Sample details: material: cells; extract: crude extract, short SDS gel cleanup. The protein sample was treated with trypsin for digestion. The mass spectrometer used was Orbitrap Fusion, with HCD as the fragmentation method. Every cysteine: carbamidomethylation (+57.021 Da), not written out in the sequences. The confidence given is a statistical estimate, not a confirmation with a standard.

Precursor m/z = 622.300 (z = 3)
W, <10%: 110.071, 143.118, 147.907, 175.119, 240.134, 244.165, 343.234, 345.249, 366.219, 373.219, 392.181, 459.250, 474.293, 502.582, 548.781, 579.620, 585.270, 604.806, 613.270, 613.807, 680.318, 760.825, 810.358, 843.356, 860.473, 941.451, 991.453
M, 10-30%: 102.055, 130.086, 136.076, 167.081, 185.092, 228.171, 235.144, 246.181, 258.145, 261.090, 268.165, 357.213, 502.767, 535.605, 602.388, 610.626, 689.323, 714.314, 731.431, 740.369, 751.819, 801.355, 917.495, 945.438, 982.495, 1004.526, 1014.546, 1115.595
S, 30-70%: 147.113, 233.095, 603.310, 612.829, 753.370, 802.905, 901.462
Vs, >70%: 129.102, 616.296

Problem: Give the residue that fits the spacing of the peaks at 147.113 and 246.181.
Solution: The gap equals 99.068 and corresponds to valine (V), which has a residue mass of 99.068.

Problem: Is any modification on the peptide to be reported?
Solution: No modification to report.

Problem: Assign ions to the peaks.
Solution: 147.113: y1+, 246.181: y2+, 345.249: y3+, 474.293: y4+, 602.388: y5+, 731.431: y6+, 366.219: y6++, 860.473: y7+, 917.495: y8+, 459.250: y8++, 1004.526: y9+, 502.767: y9++, 689.323: y12++, 753.370: y13++, 502.582: y13+++, 802.905: y14++, 535.605: y14+++, 261.090: b2+, 760.825: b13++, 810.358: b14++, 129.102: y1-H2O+, 130.086: y1-NH3+, 228.171: y2-H2O+, 357.213: y6-H2O++, 680.318: y12-H2O++, 585.270: b5-H2O+, 714.314: b6-H2O+, 843.356: b7-H2O+, 751.819: b13-H2O++, 801.355: b14-H2O++, 102.055: a1+, 233.095: a2+, 616.296: prec-H2O+++, 240.134: internal-EK-H2O, 258.145: internal-EK

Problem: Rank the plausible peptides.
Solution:
1. EMVKDEESGEEKEVVK	0.99
Apparently also in the isolation window: YVELHPETTR (2+), giving 175.119: y1+, 392.181: b3+, 603.310: y5+, 740.369: y6+, 982.495: y8+